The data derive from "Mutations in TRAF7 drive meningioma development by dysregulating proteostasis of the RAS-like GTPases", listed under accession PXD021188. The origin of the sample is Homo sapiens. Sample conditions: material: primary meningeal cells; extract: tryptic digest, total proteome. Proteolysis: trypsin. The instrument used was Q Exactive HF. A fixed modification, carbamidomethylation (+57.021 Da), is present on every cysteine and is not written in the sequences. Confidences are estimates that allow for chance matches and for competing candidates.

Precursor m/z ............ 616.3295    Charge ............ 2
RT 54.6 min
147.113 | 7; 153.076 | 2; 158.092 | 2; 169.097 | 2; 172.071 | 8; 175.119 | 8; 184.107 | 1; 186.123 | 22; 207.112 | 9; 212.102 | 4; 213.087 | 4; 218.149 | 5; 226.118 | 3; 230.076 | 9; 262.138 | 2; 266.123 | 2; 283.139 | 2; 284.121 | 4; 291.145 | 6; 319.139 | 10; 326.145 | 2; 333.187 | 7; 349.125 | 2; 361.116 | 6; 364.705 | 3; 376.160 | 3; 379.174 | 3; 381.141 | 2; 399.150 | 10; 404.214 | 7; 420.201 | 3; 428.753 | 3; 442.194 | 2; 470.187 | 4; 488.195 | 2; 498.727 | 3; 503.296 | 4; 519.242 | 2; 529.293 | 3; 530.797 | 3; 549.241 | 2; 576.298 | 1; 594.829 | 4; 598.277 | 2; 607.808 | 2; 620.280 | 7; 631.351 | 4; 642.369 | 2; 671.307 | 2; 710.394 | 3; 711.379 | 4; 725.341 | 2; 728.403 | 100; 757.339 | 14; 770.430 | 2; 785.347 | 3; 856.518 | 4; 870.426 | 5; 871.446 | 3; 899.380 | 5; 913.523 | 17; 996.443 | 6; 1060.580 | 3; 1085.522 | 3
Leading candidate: RAGLMLQEADK
How sure: 70%
Close rivals: other (confidence 30%)
Assignments: 147.113 is y1, 1085.522 is b10, 529.293 is b5, 642.369 is b6, 770.430 is b7, 607.808 is p-NH3^2+, 262.138 is y2